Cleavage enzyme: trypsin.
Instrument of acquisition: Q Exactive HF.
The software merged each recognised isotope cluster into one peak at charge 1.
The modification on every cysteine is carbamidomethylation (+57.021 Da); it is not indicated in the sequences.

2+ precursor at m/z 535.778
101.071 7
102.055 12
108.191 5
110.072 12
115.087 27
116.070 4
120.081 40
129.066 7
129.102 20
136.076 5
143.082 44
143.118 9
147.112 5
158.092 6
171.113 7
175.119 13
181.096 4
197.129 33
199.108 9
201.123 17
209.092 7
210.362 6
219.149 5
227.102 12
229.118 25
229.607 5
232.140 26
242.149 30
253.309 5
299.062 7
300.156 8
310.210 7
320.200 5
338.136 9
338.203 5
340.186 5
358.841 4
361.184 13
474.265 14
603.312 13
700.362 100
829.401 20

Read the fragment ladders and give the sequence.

For precursor m/z 535.778 and charge 2+: neutral mass 1069.541 Da.

y series | from C-terminus | start H2O + H+ (19.018):
y1 175.119: +156.101 = R
y2 232.140: +57.021 = G
y3 361.184: +129.044 = E
y4 474.265: +113.081 = L/I
y5 603.312: +129.047 = E
y6 700.362: +97.050 = P
y7 829.401: +129.039 = E
What is left from the last y ion to MH+: 241.15 = perhaps L/I + Q (order unknown)

Stepping through the b ions from the N-terminus, beginning from a proton (1.007):
b2 143.082: +142.075 = a gap consistent with A + A
b3 242.149: +99.067 = V

What the steps support is <142.075>VEPELEGR; they leave the rest open. L = Leu or Ile.

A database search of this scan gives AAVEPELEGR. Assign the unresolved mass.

AA accounts for the 142.075 gap (calc. 142.074).
Peptide mass: 1069.540 Da (calculated).

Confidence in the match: almost certain, 99%
Peak labels:
m/z 700.362: y6
m/z 143.082: b2
m/z 242.149: b3
m/z 115.087: a2
m/z 232.140: y2
m/z 229.118: int(VE)
m/z 829.401: y7
m/z 201.123: int(VE-CO)
m/z 474.265: y4
m/z 175.119: y1
m/z 603.312: y5
m/z 361.184: y3
m/z 102.055: imm. E
m/z 227.102: int(EP)
m/z 199.108: int(EP-CO)
m/z 143.118: int(AV-CO)
m/z 300.156: int(AVE)
m/z 171.113: int(AV)
m/z 209.092: int(EP-H2O)
m/z 158.092: y1-NH3
m/z 340.186: int(PEL)